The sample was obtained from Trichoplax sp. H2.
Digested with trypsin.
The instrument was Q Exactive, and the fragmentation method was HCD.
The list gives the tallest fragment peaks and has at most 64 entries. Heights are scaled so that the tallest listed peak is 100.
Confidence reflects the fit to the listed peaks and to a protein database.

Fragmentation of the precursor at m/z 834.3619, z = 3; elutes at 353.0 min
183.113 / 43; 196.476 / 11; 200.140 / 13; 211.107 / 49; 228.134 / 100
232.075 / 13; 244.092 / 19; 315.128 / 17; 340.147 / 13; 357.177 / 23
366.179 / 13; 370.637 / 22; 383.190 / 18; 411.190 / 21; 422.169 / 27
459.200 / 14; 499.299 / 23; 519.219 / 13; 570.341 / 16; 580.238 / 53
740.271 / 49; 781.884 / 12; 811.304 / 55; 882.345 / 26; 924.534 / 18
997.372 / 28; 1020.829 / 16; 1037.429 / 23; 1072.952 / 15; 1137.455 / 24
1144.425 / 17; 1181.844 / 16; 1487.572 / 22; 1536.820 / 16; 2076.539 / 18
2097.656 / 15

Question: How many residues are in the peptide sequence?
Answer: The peptide is 22 residues long.

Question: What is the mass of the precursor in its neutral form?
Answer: Take the m/z, subtract 1.00728, multiply what remains by 3, and you get 2500.064 Da.

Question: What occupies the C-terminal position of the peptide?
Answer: Lysine, K.

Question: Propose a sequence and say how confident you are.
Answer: LNEAAC[Carbamidomethyl]NLKIDDFDAAC[Carbamidomethyl]SAC[Carbamidomethyl]DK (very high)

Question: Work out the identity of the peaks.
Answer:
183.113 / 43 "?"; 196.476 / 11 "?"; 200.140 / 13 "a2"; 211.107 / 49 "b2-NH3"; 228.134 / 100 "b2"
232.075 / 13 "internal AC[Carbamidomethyl]"; 244.092 / 19 "internal NE"; 315.128 / 17 "internal NEA"; 340.147 / 13 "b3-NH3"; 357.177 / 23 "b3"
366.179 / 13 "?"; 370.637 / 22 "y6++"; 383.190 / 18 "?"; 411.190 / 21 "b4-NH3"; 422.169 / 27 "y3"
459.200 / 14 "internal AC[Carbamidomethyl]NL"; 499.299 / 23 "?"; 519.219 / 13 "?"; 570.341 / 16 "?"; 580.238 / 53 "y5"
740.271 / 49 "y6"; 781.884 / 12 "?"; 811.304 / 55 "y7"; 882.345 / 26 "y8"; 924.534 / 18 "?"
997.372 / 28 "y9"; 1020.829 / 16 "?"; 1037.429 / 23 "y18++"; 1072.952 / 15 "y19++"; 1137.455 / 24 "?"
1144.425 / 17 "y10"; 1181.844 / 16 "?"; 1487.572 / 22 "y13"; 1536.820 / 16 "?"; 2076.539 / 18 "?"
2097.656 / 15 "?"

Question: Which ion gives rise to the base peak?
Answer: The ion b2 gives the peak at m/z 228.134; it corresponds to the first 2 residues (LN), charge 1+.

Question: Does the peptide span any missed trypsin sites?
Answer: No cut occurred after K9, so the count is 1.

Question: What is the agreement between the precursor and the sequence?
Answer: Against the calculated m/z of 834.3629, the error is -1.2 ppm.

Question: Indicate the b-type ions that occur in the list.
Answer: b2 and b3.